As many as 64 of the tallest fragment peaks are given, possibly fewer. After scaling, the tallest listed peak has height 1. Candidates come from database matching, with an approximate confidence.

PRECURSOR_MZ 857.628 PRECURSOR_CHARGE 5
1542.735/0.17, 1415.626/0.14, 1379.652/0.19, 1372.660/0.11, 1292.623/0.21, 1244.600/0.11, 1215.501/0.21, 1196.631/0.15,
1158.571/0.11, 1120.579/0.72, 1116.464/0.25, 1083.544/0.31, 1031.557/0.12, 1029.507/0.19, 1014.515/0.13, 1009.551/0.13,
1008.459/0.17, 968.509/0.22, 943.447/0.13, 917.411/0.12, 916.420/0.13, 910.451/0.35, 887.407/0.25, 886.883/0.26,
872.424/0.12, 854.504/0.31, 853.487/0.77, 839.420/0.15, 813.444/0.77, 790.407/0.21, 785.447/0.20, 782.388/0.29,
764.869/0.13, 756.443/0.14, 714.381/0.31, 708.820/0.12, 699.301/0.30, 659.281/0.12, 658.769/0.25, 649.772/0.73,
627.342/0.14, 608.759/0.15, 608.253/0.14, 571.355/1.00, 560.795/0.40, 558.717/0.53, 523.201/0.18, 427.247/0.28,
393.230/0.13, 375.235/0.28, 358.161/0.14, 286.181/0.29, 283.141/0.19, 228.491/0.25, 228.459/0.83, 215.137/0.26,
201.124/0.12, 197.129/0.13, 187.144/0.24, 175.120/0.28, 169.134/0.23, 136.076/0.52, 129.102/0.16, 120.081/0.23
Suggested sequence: LERLDSVPVEEQEEFKQLSDGIQELQQSLNQDFHQK
Match probability: 60%
Other candidates: none in contention
Fragment assignments: {"813.44": "b7", "1120.58": "b10-H2O", "560.80": "b10-H2O++", "714.38": "b6", "215.14": "a2", "120.08": "imm F", "785.45": "a7", "1029.51": "y8", "129.10": "y1-H2O", "627.34": "b5", "358.16": "int VEE", "916.42": "y7", "1009.55": "b9", "1372.66": "y11", "1244.60": "y10"}
Likely also present: TILQGNYIQYSGDPLQDFTLMR, 3+, precursor 858.43. Ions: y1 175.12, y6 782.39, b7 790.41, y11 1292.62, y12 1379.65

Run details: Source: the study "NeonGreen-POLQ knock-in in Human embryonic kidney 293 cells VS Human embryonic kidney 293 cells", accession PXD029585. Origin (species): Homo sapiens. Recorded for this sample: strain: HEK-293T; material: nuclear extract; extract: mNeonGreen-Trap immunoprecipitation. The protease used was trypsin. The peptide ions were fragmented by HCD; the mass spectrometer was Orbitrap Exploris 480.